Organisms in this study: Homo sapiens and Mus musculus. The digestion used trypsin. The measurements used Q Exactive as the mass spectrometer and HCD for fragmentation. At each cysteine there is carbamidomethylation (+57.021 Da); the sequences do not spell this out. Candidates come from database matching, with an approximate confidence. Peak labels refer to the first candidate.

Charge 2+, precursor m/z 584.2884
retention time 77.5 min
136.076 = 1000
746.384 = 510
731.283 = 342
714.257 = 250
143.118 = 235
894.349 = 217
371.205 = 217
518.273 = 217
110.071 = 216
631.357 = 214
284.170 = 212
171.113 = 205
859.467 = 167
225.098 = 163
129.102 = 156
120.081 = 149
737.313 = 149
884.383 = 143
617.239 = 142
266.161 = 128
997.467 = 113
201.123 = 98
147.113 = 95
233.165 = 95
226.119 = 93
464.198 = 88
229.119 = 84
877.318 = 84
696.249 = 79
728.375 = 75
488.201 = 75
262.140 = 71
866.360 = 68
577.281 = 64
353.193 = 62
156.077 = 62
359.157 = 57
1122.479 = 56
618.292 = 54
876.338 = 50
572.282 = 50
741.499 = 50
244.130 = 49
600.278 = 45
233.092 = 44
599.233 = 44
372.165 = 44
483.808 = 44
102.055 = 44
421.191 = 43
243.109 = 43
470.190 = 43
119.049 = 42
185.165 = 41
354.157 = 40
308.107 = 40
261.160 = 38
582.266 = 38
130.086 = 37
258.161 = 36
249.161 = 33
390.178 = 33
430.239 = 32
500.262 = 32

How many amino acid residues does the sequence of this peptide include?
10 amino acid residues.

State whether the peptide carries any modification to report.
No, nothing to report.

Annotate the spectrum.
* 147.113 = y(1)
* 262.140 = y(2)
* 464.198 = y(4)
* 577.281 = y(5)
* 737.313 = y(6)
* 884.383 = y(7)
* 997.467 = y(8)
* 171.113 = b(2)
* 129.102 = y(1)-H2O
* 130.086 = y(1)-NH3
* 244.130 = y(2)-H2O
* 359.157 = y(3)-H2O
* 143.118 = a(2)
* 421.191 = internal LFC
* 120.081 = imm F

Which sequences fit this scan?
1. AVLFCLSDDK, probability 0.99
Apparently also in the isolation window: KDDEENYLDLFSHK, 3+, precursor 584.94. Ions: y(2) 284.170, y(3) 371.205, b(4) 488.201, y(4) 518.273, b(5) 617.239, y(5) 631.357, b(6) 731.283, y(6) 746.384, y(7) 859.467, b(7) 894.349